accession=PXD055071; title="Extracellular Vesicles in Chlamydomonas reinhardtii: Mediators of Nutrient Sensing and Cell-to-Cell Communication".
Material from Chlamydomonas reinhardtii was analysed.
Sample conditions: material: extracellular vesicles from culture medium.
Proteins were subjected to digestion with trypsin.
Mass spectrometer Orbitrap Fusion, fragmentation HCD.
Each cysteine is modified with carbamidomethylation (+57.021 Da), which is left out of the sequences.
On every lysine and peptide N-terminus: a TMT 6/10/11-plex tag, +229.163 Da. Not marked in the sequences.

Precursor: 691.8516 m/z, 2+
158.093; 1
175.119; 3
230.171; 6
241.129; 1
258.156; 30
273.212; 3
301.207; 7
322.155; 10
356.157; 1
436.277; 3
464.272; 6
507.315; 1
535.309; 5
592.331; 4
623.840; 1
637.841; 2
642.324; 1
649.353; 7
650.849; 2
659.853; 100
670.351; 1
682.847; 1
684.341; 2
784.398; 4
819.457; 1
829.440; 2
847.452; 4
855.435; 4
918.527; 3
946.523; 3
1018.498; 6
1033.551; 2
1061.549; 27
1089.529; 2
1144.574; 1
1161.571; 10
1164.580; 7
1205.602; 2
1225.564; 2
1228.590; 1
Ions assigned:
y1 +R	175.119
y2 +M[Oxidation]	322.155
b1 +A	301.207
b2 +Y	464.272
b3 +A	535.309
b4 +G	592.331
b5 +G	649.353
b7 +PT	847.452
b8 +V	946.523
b9 +D	1061.549
y1-NH3	158.093
y2-CH4SO	258.156
y6-CH4SO	670.351
y8-CH4SO	784.398
y9-CH4SO	855.435
y10-CH4SO	1018.498
b7-H2O	829.440
a1	273.212
a2	436.277
a3	507.315
a7	819.457
a8	918.527
a9	1033.551
precursor-CH4SO^2+	659.853
precursor-H2O^2+	682.847
whole tag	230.171
Possible sequences: {"AYAGGPTVDM[Oxidation]R": "firm, 99%"}
Modified residues: oxidation on M10 | Formula: C56[13C]4H96N15[15N]O19S | Precursor mass error: +1.7 ppm | Matched intensity: 87% | Taxon: Chlamydomonas reinhardtii